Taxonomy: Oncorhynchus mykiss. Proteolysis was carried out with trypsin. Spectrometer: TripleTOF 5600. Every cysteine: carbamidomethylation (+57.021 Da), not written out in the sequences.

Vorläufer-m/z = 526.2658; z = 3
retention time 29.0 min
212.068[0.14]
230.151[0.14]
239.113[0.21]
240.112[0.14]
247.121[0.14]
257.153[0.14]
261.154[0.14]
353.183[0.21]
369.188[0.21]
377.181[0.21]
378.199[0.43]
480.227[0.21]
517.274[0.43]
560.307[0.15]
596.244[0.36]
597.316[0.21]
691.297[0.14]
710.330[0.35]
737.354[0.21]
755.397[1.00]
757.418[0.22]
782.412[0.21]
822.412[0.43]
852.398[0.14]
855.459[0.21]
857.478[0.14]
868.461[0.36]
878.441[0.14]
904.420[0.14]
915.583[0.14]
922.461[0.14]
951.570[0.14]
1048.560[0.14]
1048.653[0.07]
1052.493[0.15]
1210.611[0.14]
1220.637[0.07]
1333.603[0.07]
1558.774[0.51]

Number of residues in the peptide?
Residues: 13.

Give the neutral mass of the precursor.
Mass (neutral) 1575.776 Da, computed as (m/z − 1.00728) × 3.

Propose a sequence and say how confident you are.
1. HTQNDLLHTENVR (confident, 99%)

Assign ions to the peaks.
239.11 b(2)+, 369.19 y(6)-H2O++, 378.20 y(6)++, 517.27 y(4)+, 596.24 b(5)+, 822.41 b(7)+, 868.46 y(7)+, 1210.61 y(10)+

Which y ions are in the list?
y4, y6, y7 and y10.

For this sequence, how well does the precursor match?
From the calculated m/z, 526.2657, an error of +0.1 ppm follows.